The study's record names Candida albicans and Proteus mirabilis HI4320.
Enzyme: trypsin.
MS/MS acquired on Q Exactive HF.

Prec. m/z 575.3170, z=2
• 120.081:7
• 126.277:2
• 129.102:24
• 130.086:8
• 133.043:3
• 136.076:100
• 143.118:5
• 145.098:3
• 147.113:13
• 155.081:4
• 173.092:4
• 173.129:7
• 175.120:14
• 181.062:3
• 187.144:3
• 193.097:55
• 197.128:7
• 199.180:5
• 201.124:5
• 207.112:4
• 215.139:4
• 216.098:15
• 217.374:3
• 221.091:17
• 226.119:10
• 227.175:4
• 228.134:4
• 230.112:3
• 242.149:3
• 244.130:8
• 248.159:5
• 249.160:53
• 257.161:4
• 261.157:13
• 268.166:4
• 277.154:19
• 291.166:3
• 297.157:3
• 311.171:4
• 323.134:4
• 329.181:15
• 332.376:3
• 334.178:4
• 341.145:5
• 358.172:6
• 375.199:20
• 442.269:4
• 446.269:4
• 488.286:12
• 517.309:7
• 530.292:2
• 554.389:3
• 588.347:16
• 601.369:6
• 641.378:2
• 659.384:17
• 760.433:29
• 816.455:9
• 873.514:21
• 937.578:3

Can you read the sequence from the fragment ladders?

With a charge of 2+, the precursor at m/z 575.3170 amounts to 1148.619 Da as a neutral molecule.

The y-ion series, read from the C-terminus, with a start of 19.018 (water plus a proton):
y1 147.113: +128.095 = K
y2 261.157: +114.044 = N
y3 375.199: +114.042 = N
y4 488.286: +113.087 = L/I
y5 601.369: +113.083 = L/I
y7 816.455: +215.086 = a gap that may be N + T, or Q + S (this step gives no order)
Whole peptide (MH+) minus the last y ion: 333.17 = unidentified residues

b ions in order from the N-terminus, measured from a proton (1.007):
b2 221.091: +220.084 = a gap that may be G + Y (this step gives no order)
b3 334.178: +113.087 = L/I

From these steps alone: [220.084 Da]L[215.086 Da]LLNNK. Any L could be I.

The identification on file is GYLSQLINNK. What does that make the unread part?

Gap 220.084 -> GY (220.085)
Gap 215.086 -> SQ (215.091)
The whole peptide comes to 1148.619 Da, against 1148.619 measured.

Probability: 99%
Marked peaks: immonium Y = 136.076, a2 = 193.097, y1-18 = 129.102, y3 = 375.199, b2 = 221.091, internal-SQ = 216.098, internal-LSQ = 329.181, y1 = 147.113, y2 = 261.157, y4 = 488.286, y7 = 816.455, y1-17 = 130.086, y2-17 = 244.130, internal-LS-28 = 173.129, y3-17 = 358.172, y5 = 601.369, internal-LS = 201.124, internal-LI-28 = 199.180, internal-LSQ-18 = 311.171, internal-LSQL = 442.269, internal-LI = 227.175, b3 = 334.178, internal-IN = 228.134, internal-QL = 242.149
Looks chimeric with: LYLTAAATAVR, 2+, precursor 575.33. Ions: y1 = 175.120, b2 = 277.154, y5 = 517.309, y6 = 588.347, y7 = 659.384, y8 = 760.433, y9 = 873.514